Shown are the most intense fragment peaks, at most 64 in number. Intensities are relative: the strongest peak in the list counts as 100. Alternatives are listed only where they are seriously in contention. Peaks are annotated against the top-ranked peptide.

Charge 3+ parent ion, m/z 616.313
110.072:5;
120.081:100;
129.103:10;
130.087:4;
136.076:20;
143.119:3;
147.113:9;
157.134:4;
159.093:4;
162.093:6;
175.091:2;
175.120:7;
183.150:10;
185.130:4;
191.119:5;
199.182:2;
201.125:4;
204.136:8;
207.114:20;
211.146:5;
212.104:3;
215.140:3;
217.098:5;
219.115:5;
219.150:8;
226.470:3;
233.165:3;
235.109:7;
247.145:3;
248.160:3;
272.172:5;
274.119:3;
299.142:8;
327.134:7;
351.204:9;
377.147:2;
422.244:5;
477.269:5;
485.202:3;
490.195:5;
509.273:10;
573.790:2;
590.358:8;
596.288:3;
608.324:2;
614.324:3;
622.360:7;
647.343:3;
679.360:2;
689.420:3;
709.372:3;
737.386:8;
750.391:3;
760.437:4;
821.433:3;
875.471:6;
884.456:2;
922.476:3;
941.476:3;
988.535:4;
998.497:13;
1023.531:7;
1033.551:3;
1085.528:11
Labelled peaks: 147.113 = y1 +K | 248.160 = y2 +T | 477.269 = y5 +SAA | 590.358 = y6 +I | 689.420 = y7 +V | 875.471 = y9 +DA | 1033.551 = y11 +AS | 679.360 = y14 2+ +LPN | 327.134 = b2 +YY | 490.195 = b3 +Y | 129.103 = y1-H2O | 130.087 = y1-NH3 | 614.324 = y13-NH3 2+ | 299.142 = a2 | 136.076 = imm. Y
Proposed peptide: YYYLPNASDAVISAATK (0.99)
Mods: none; Calculated mass: 1845.9149 Da; Intensity explained: 22%; Bond coverage: 9 of 16; Neutral mass: 1845.917 Da; Stretches of unproven order: L4-N6, A7-S8, D9-A10, S13-A15
Probable co-eluting peptide: FSGGFDISAFGK, 2+, precursor 616.80. Ions: 204.136 = y2 | 235.109 = b2 | 351.204 = y3 | 509.273 = y5 | 622.360 = y6 | 737.386 = y7 | 884.456 = y8 | 941.476 = y9 | 998.497 = y10 | 1085.528 = y11

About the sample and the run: enzyme=trypsin. Fragmentation: HCD.